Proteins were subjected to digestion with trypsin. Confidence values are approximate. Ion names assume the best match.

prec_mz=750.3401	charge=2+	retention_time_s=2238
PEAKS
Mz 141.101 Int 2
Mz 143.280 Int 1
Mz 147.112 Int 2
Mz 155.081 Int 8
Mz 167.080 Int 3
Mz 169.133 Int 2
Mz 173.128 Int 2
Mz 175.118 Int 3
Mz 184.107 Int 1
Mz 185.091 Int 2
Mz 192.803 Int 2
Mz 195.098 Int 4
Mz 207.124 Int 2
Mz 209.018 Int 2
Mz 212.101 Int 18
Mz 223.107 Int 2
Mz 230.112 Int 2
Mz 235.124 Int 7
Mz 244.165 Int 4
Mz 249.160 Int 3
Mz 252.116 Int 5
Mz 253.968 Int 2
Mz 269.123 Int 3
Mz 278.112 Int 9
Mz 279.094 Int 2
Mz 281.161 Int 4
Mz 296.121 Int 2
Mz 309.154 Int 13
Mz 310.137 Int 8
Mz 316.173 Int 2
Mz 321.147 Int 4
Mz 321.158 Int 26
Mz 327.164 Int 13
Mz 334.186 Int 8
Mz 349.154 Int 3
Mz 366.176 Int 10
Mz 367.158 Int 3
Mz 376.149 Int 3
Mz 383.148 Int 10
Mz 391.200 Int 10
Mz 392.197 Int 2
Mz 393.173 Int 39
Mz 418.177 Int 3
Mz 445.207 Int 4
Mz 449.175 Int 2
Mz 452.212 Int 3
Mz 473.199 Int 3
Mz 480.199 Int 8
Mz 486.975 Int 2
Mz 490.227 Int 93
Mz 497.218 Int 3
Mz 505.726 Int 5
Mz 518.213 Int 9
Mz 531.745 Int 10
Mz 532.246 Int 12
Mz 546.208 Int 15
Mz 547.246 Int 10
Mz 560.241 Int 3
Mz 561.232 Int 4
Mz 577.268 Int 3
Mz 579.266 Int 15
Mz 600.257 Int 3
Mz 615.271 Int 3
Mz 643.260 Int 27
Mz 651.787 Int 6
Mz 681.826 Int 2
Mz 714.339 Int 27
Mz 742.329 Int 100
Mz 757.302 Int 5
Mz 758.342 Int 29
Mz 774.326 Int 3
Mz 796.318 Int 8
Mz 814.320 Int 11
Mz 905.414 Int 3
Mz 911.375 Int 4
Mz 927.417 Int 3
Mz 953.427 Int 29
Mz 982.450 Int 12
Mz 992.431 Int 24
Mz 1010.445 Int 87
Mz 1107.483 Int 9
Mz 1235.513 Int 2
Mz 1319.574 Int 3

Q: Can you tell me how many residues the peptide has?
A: Residue count: 14.

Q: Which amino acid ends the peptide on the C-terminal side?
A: Y, that is, tyrosine.

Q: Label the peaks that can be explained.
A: 296.12 [y2+], 393.17 [y3+], 490.23 [y4+], 547.25 [y5+], 758.34 [y7+], 334.19 [b3+], 579.27 [b6+], 742.33 [b7+], 953.43 [b9+], 1010.45 [b10+], 505.73 [b10++], 278.11 [y2-H2O+], 279.09 [y2-NH3+], 376.15 [y3-NH3+], 473.20 [y4-NH3+], 316.17 [b3-H2O+], 992.43 [b10-H2O+], 497.22 [b10-NH3++], 169.13 [a2+], 714.34 [a7+], 982.45 [a10+], 155.08 [internal GP], 184.11 [internal PN-CO], 212.10 [internal PN], 269.12 [internal PNG], 309.15 [internal PPN], 366.18 [internal PNGP], 383.15 [internal HGGM], 480.20 [internal PHGGM], 577.27 [internal PNGPPN], 643.26 [internal PHGGMY]

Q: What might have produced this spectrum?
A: VPHGGMYPNGPPNY
Probability: 99%

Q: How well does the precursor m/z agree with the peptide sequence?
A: Calculation gives m/z 750.3404, hence an error of -0.5 ppm.

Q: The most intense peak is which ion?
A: The ion at m/z 742.329 is b7+, corresponding to the first 7 residues (VPHGGMY), charge 1+.

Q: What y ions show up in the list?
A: y2, y3, y4, y5 and y7.

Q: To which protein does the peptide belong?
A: UBP1-associated protein 2C (UBA2C, Q9LKA4), residues 391 to 404.